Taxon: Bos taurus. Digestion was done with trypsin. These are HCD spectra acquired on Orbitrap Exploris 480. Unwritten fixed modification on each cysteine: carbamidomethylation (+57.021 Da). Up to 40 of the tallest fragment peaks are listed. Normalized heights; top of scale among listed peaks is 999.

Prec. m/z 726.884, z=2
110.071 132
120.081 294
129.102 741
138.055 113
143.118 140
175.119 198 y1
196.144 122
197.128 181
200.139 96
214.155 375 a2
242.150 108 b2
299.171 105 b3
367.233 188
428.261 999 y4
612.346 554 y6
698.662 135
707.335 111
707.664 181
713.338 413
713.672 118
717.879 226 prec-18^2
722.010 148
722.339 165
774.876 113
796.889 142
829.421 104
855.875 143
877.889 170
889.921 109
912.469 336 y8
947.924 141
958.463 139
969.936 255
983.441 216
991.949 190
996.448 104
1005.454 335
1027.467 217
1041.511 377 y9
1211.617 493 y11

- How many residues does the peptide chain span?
  13 residues.

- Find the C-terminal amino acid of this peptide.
  R (arginine).

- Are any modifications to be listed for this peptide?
  No reportable modification.

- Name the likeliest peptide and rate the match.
  QIGIEWNPSPVGR (99%)